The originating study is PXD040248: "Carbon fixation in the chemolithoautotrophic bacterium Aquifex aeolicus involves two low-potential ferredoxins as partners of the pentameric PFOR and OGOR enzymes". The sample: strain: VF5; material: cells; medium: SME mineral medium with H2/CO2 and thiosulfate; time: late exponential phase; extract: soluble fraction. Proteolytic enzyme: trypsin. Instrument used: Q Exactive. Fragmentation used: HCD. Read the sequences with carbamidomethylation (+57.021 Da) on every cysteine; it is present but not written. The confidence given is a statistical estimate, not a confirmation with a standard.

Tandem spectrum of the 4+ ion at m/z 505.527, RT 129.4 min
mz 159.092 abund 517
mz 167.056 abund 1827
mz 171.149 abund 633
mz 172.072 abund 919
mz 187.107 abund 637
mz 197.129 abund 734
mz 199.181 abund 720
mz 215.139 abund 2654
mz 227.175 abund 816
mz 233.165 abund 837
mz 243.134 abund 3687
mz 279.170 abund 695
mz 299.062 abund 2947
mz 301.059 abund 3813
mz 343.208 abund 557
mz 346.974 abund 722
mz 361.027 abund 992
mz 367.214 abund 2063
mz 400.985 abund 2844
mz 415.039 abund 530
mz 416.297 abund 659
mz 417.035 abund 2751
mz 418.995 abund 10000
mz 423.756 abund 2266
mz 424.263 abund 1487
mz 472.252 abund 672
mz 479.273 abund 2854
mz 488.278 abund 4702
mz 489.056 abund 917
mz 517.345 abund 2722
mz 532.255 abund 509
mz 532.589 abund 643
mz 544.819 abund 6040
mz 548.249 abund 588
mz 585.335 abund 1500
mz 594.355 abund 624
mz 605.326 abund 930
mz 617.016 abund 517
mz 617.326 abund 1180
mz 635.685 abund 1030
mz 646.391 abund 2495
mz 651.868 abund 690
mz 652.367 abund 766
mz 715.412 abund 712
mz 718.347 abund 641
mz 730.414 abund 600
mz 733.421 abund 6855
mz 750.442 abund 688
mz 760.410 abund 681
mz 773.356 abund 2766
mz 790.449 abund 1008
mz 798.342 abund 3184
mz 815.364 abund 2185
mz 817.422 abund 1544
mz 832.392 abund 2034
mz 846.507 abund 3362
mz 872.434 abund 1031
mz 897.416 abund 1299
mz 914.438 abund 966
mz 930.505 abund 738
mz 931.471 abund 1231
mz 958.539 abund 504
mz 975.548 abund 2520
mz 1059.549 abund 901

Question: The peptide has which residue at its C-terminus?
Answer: Lysine [K].

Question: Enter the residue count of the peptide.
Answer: 17 residues long.

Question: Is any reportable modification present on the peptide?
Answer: No modification to report.

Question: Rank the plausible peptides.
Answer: NGIRFEDVLELSETLRK, near certain

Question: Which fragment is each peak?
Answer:
y6	733.421
y9^2	544.819
y8^2	488.278
int. LE	243.134
y7	846.507
y8-18^2	479.273
y4	517.345
int. TL	215.139
y8	975.548
y5	646.391
y7^2	423.756
b7-17	815.364
y6^2	367.214
b7	832.392
b8	931.471
y16^3	635.685
b8-17	914.438
b2	172.072
y11^2 isotope	652.367
int. TL-18	197.129
y6-18	715.412
y11^2	651.868
y3	416.297
y10^2	594.355
int. RFED	548.249

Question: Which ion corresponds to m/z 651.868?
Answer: m/z 651.868, ion y11^2, the last 11 residues (DVLELSETLRK), charge 2+.

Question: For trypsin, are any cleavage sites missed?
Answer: 2, on the C-terminal side of R4 and R16.

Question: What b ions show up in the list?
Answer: b2, b7 and b8.